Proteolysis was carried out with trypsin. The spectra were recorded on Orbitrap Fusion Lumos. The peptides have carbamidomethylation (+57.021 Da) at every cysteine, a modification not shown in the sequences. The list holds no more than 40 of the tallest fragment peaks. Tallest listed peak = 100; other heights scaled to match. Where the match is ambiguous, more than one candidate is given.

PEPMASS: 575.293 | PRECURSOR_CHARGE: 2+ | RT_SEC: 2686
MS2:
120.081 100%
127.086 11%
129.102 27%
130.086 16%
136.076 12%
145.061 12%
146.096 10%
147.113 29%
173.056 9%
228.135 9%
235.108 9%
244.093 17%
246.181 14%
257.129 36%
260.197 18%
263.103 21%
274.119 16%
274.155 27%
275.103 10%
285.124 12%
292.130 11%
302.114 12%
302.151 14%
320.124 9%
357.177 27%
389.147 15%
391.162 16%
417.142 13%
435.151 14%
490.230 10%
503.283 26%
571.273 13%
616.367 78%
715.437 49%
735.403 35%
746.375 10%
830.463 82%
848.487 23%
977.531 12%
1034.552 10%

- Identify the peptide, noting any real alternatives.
  #1 DFGAIDGDLVK [99%]

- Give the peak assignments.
  120.081	imm. F
830.463	y8
147.113	y1
357.177	internal GAID
129.102	y1-18
263.103	b2
391.162	b4
130.086	y1-17
246.181	y2
302.114	b3-18
292.130	a3
1034.552	y10
235.108	a2
320.124	b3